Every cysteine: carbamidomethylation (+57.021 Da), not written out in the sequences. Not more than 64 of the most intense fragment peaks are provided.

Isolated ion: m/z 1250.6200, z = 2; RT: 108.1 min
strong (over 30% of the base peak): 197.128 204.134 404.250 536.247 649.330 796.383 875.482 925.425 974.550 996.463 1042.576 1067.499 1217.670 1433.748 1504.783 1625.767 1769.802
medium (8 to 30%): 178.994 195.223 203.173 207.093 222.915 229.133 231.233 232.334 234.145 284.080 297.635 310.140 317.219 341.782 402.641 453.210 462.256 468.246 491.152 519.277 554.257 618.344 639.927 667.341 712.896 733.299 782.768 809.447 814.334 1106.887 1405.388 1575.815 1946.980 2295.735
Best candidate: DLSHTLEEAASESGVVSGLVDSIGK
ID confidence: 0.99
Formula: C105H174N28O42; Mass error: -3.4 ppm; Explained intensity: 62%; Neutral mass: 2499.225 Da; Order not shown by the fragments: D1-H4, S11-E12, S13-V15, S17-G18, G24-K25
Assignments:
404.250	y4
875.482	y9
1067.499	b10
204.134	y2
974.550	y10
1217.670	y13
1504.783	y16
796.383	b7
1433.748	y15
925.425	b8
996.463	b9
536.247	b5-H2O
1769.802	b18
1625.767	b16
649.330	b6-H2O
1575.815	y17
453.210	b4
317.219	y3
1946.980	y20
667.341	b6
554.257	b5
519.277	y5
618.344	y6

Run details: The enzyme used for digestion was trypsin. What were the spectra measured on? Q Exactive.